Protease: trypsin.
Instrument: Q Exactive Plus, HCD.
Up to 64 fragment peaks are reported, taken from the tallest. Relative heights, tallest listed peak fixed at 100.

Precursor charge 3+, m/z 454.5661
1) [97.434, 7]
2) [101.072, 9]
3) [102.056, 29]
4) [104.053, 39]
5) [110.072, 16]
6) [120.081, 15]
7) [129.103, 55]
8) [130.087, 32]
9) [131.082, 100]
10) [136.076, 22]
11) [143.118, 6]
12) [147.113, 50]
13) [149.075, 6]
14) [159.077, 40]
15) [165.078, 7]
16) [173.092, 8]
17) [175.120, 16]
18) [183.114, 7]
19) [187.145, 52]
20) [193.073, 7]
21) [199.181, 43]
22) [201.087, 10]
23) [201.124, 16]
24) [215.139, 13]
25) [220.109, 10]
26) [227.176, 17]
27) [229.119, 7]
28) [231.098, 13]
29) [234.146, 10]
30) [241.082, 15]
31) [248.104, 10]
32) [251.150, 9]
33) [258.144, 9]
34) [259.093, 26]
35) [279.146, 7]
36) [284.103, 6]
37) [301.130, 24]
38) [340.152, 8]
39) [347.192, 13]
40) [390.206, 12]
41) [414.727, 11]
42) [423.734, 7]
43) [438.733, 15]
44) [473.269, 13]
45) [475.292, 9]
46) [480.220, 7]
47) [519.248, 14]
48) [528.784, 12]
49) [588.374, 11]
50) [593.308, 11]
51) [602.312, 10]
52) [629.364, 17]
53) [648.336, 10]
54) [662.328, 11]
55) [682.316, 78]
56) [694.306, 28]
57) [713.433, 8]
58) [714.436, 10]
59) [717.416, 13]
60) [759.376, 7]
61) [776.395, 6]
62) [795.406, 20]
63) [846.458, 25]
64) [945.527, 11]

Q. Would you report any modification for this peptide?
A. No modification to report.

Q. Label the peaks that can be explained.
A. {"147.113": "y1 +K", "347.192": "y3 +AE", "475.292": "y4 +K", "588.374": "y5 +I", "717.416": "y6 +E", "846.458": "y7 +E", "423.734": "y7(2+)", "945.527": "y8 +V", "473.269": "y8(2+)", "602.312": "y10(2+) +EE", "159.077": "b2 +SA", "129.103": "y1-H2O", "130.087": "y1-NH3", "258.144": "y2-H2O", "414.727": "y7-H2O(2+)", "528.784": "y9-H2O(2+)", "593.308": "y10-H2O(2+)", "131.082": "a2", "102.056": "immonium E"}

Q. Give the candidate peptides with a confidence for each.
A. SAEEVEEIKAEK
P(correct): 99%
Other candidates: none in contention

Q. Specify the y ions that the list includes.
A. y1, y3, y4, y5, y6, y7, y8 and y10.

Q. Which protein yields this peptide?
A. Peptidyl-prolyl cis-trans isomerase-like 4 (Ppil4, Q9CXG3), residues 204 to 215.